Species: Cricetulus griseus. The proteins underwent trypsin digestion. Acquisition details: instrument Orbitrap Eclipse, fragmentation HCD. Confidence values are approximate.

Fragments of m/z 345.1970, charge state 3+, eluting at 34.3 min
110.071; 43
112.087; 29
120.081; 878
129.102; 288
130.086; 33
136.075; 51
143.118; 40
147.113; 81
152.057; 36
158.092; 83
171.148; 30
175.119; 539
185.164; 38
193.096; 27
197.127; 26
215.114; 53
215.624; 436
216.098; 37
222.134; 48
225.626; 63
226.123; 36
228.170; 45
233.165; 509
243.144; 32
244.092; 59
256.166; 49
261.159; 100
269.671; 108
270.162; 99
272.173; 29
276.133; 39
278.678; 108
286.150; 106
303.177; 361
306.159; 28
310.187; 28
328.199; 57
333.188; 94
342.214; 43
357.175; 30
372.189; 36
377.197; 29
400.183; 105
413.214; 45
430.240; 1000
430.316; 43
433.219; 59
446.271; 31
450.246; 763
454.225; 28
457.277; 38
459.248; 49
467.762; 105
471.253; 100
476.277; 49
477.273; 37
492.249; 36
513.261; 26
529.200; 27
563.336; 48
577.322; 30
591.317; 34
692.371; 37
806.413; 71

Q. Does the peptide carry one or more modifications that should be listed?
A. No, none to report.

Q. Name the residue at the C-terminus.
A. R, arginine.

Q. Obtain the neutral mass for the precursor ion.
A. Using (m/z − 1.00728) × 3, the mass is 1032.569 Da.

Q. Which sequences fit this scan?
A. VKNELFQR
Match probability: 99%

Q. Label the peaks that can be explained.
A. y1 = 175.12, y2 = 303.18, y3 = 450.25, y3(2+) = 225.63, y4 = 563.34, y5 = 692.37, y6 = 806.41, y7(2+) = 467.76, b2 = 228.17, b3 = 342.21, b4 = 471.25, b7(2+) = 430.24, y1-NH3 = 158.09, y2-NH3 = 286.15, y3-NH3 = 433.22, y7-NH3(2+) = 459.25, b4-NH3 = 454.23, int. NE-CO = 216.10, int. LF-CO = 233.17, int. KN = 243.14, int. NE = 244.09, int. LF = 261.16, int. FQ = 276.13, int. NEL = 357.18, int. KNE = 372.19, imm R-NH3 = 112.09, imm F = 120.08

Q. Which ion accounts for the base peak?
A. The identity of the m/z 430.240 peak is b7(2+): the first 7 residues (VKNELFQ), charge 2+.

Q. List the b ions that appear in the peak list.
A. b2, b3, b4 and b7.

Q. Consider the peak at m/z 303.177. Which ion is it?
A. m/z 303.177 = y2; the last 2 residues (QR), charge 1+.